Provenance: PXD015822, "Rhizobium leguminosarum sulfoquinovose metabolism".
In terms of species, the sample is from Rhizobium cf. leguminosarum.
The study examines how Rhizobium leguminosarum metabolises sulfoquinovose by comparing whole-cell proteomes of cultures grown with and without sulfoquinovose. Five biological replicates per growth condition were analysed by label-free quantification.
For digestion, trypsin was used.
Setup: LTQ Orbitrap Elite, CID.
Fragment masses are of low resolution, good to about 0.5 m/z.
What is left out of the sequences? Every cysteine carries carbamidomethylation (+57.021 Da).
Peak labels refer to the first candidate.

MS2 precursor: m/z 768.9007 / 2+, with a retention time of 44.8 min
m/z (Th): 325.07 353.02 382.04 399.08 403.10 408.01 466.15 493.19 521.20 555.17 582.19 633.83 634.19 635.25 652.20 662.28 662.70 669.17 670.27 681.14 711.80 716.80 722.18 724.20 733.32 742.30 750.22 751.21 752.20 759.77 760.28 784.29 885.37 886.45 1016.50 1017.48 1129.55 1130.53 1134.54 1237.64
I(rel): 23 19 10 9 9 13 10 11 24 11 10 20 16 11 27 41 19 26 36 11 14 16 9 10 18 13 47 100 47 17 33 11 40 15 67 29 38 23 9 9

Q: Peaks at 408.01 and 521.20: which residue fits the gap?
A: A difference of 113.19 is observed; it matches leucine or isoleucine (L/I), residue mass 113.08.

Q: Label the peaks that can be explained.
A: 403.10 y3 +LDR, 670.27 y6 +PAV, 784.29 y7 +N, 885.37 y8 +T, 1016.50 y9 +M, 1129.55 y10 +L, 633.83 y11 2+ +H, 662.28 y12 2+ +G, 711.80 y13 2+ +V, 408.01 b4, 521.20 b5 +L, 652.20 b6 +M, 1134.54 b11, 555.17 y5-H2O, 634.19 b6-H2O, 493.19 a5, 760.28 precursor-H2O 2+, 886.45 y8 M+1, 1017.48 y9 M+1, 1130.53 y10 M+1

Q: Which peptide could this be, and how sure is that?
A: NVGHLMTNPAVLDR (0.99)